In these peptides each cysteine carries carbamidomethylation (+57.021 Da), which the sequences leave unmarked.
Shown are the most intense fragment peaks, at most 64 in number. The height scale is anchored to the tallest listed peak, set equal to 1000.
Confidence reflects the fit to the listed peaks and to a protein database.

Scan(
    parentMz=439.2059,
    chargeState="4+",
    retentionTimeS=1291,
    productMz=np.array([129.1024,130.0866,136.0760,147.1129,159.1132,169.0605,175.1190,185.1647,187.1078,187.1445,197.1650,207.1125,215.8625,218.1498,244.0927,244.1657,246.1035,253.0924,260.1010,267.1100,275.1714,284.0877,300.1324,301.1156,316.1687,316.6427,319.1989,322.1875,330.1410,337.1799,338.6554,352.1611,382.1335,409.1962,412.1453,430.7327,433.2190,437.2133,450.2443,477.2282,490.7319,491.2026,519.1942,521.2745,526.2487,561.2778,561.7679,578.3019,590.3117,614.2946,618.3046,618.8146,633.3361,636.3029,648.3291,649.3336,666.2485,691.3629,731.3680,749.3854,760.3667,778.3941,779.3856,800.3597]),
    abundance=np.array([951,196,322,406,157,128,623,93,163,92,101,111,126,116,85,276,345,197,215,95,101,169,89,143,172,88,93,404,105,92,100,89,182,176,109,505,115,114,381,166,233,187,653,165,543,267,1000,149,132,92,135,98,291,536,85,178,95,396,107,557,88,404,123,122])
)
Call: HDEHIAAYGEGNERR, confident, 99%
Modifications: none; Elemental formula: C72H108N26O26; Intensity explained: 39%; Bond coverage: 10 of 14; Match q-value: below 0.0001; Precursor neutral mass: 1752.794 Da
Peaks accounted for:
mz,ion
561.77,y10++
519.19,b4+
175.12,y1+
526.25,y9++
322.19,int. HIA
136.08,imm. Y
490.73,y8++
260.10,b4++
253.09,b2+
491.20,a4+
382.13,b3+
409.20,y7++
316.17,y5++
301.12,int. EGN
618.30,y11++
800.36,y7-NH3+
614.29,y5-NH3+
352.16,b6++
316.64,b5++
760.37,y6+
244.09,int. GEG
Likely co-fragmented peptide: KLDAMTAK, 2+, precursor 439.24. Ions: y1+ 147.11, y2+ 218.15, y3+ 319.20, y5+ 521.27, y6+ 636.30, y7+ 749.39

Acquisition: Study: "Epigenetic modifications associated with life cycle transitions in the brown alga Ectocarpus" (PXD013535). This sample is of Ectocarpus siliculosus origin. Experimental condition: strain: Ec32; material: histones from isolated nuclei; extract: acid-extracted histones, SDS-PAGE gel band, protease digest. Digestion of the proteins employed trypsin. Spectra from Q Exactive HF-X, fragmentation method HCD.